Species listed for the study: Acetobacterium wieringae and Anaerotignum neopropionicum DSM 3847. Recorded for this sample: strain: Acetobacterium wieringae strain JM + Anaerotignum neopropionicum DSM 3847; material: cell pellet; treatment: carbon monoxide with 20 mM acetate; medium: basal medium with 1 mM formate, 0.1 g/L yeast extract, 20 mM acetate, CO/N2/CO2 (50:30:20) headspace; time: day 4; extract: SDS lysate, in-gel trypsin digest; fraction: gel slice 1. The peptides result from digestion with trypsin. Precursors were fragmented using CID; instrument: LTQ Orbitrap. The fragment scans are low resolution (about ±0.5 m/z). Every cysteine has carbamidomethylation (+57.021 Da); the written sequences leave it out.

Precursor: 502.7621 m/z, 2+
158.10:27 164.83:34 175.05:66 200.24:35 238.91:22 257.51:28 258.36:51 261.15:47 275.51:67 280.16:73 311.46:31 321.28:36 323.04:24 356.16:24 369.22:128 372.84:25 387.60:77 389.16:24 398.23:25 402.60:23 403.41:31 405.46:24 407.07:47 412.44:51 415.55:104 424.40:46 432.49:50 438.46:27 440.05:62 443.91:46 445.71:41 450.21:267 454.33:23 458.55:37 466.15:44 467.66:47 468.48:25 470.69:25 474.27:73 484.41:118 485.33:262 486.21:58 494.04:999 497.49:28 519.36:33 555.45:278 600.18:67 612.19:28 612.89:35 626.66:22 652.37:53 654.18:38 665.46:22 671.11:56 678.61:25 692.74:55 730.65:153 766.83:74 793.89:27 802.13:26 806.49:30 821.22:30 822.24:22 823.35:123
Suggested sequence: GRLDLPNGY, confident, 98%
Monoisotopic mass: 1003.5087 Da
Explained intensity: 38%
Species: Acetobacterium wieringae
Measured neutral mass: 1003.510 Da
Peptide ends: one end was not made by the enzyme
Residues whose order the peaks leave open: G1-L5, N7-G8
Peak labels: 450.21: y4, 555.45: b5, 652.37: b6, 823.35: b8, 806.49: b8-NH3, 494.04: p-H2O^2